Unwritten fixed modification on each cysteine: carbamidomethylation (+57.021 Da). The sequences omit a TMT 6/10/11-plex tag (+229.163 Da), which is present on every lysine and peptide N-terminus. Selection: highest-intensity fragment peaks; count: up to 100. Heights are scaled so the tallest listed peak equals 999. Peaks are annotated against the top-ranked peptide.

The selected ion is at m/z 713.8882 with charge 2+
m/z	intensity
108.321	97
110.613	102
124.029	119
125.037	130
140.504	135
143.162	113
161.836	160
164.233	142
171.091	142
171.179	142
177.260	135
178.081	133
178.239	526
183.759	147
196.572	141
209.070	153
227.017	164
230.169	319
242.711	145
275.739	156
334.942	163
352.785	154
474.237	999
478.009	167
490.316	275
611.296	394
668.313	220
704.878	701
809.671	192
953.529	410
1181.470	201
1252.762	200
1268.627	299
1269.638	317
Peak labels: 230.169 intact tag, 474.237 b2, 490.316 y2, 611.296 b3, 704.878 precursor-H2O++, 953.529 y6
ID: EDHTPQNK [0.80] or something else [0.20]
Measured neutral mass: 1425.762 Da

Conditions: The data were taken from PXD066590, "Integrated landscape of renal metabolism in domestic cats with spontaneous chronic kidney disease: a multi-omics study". Sample origin: Felis catus. Sample conditions: material: kidney cortex. Digestion: trypsin. For these measurements the instrument was Orbitrap Fusion Lumos.